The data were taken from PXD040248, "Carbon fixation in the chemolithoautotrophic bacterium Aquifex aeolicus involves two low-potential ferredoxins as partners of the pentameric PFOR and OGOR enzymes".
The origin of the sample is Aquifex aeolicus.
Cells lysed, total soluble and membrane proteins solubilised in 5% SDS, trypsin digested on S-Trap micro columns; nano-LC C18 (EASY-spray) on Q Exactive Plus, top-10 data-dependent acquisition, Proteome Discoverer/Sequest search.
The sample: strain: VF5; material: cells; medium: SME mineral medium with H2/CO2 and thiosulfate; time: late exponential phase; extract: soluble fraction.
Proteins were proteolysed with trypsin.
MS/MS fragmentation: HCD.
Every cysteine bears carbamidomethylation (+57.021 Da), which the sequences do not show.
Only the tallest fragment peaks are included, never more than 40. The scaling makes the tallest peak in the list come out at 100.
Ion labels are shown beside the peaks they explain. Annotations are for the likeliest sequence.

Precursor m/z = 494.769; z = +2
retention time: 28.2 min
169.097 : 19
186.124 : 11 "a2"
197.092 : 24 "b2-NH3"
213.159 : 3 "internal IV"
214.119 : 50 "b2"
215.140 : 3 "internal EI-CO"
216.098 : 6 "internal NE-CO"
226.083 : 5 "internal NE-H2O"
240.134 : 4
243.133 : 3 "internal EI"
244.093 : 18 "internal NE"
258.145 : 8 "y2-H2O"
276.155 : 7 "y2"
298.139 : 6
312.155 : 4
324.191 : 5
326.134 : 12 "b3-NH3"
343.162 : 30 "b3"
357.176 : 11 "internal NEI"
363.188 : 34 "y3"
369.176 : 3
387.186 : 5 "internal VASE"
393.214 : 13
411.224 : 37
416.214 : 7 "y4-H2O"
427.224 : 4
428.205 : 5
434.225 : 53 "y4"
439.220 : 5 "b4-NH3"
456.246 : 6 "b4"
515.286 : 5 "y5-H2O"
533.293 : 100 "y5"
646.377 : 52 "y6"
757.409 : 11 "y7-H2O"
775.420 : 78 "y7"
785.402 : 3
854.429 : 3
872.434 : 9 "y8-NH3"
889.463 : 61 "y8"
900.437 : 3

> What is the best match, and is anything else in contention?
VNEIVASEK
Match confidence: 0.99

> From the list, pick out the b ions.
b2, b3 and b4.